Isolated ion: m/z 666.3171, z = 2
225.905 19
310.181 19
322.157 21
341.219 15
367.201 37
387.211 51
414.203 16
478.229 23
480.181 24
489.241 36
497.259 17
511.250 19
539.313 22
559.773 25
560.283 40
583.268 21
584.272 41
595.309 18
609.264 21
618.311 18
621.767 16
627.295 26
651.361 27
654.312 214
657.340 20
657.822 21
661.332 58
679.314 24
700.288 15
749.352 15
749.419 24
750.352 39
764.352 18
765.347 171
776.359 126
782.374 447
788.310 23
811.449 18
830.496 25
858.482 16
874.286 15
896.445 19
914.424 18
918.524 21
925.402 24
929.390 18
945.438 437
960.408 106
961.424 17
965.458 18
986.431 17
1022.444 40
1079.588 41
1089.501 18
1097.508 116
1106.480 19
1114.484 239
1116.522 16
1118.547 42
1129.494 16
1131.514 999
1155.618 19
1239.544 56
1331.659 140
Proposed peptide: TVWYQATDGYK 0.99
Molecular formula: C62H86N14O19; Theoretical neutral mass: 1330.6194 Da; Precursor mass error: +0.2 ppm; Backbone bonds with an ion: 7 of 10; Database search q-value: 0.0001; Residues the ladder does not order: T1-V2, T7-D8, Y10-K11
Interpreted peaks: 310.18 (y2) | 367.20 (y3) | 583.27 (y5) | 654.31 (y6) | 749.35 (b6) | 764.35 (y7-H2O) | 765.35 (y7-NH3) | 782.37 (y7) | 945.44 (y8) | 1022.44 (b9) | 1114.48 (y9-NH3) | 1131.51 (y9)

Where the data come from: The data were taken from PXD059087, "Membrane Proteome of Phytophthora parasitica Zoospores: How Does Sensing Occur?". Sample organism: Phytophthora nicotianae. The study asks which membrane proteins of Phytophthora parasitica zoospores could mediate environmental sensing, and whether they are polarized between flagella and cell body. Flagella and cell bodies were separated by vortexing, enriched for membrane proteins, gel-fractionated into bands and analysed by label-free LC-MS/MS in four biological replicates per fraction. Sample details: material: zoospore flagella membrane fraction; time: zoospore stage; medium: V8 liquid medium, then 2% water agar for 7 days, zoospores released in water; extract: membrane-enriched (Mem-PER), SDS-PAGE gel band in-gel tryptic digest. The proteins underwent trypsin digestion. The experiment used timsTOF Pro as its mass spectrometer.